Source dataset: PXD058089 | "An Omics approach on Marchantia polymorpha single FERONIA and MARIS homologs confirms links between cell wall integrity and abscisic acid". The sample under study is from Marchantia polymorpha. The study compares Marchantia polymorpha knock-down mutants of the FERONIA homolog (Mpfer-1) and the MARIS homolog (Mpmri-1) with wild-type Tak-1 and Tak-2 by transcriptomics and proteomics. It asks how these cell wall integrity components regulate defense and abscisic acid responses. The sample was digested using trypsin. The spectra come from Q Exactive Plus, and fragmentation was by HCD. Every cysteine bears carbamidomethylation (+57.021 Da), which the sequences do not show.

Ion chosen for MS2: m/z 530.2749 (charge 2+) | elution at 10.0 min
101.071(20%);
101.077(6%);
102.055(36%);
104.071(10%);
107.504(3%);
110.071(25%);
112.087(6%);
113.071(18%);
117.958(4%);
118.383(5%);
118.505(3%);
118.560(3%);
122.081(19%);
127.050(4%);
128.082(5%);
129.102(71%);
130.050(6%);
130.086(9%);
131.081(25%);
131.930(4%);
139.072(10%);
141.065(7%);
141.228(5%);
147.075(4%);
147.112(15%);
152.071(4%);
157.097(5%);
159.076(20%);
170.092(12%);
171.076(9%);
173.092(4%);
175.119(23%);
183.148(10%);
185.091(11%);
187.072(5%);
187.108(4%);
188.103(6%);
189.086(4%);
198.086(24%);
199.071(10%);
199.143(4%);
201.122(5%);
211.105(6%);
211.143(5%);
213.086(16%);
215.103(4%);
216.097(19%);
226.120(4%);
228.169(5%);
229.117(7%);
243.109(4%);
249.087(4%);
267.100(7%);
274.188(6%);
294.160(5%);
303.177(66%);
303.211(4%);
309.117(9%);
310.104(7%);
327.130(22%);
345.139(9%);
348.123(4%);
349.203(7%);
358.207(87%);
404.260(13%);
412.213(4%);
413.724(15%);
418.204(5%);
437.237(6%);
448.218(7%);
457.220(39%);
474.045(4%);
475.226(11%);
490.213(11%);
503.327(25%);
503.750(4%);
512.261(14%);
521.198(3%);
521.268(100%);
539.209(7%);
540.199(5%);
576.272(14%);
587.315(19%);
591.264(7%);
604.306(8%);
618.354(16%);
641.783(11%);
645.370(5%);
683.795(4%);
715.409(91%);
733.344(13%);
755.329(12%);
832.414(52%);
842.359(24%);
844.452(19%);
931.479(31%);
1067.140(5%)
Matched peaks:
  101.071 a(1)
  102.055 imm E
  112.087 imm R-NH3
  129.102 y(1)-H2O
  130.086 y(1)-NH3
  147.112 y(1)
  185.091 internal PD-CO
  187.108 internal DV-CO
  188.103 a(2)
  198.086 b(2)-H2O
  199.071 b(2)-NH3
  201.122 internal VT
  213.086 internal PD
  215.103 internal DV
  216.097 b(2)
  303.211 y(2)
  327.130 b(3)-H2O
  345.139 b(3)
  349.203 y(6)-H2O^2+
  358.207 y(6)^2+
  404.260 y(3)
  413.724 y(7)-H2O^2+
  448.218 b(8)-H2O^2+
  457.220 b(8)^2+
  503.327 y(4)
  521.268 prec-H2O^2+
  539.209 b(5)-H2O
  618.354 y(5)
  715.409 y(6)
  844.452 y(7)
  931.479 y(8)
Top hit: QSEPDVTRK 99%
Mods: none
Chemical formula: C43H74N14O17
Calculated mass: 1058.5356 Da
Mass error: -0.4 ppm
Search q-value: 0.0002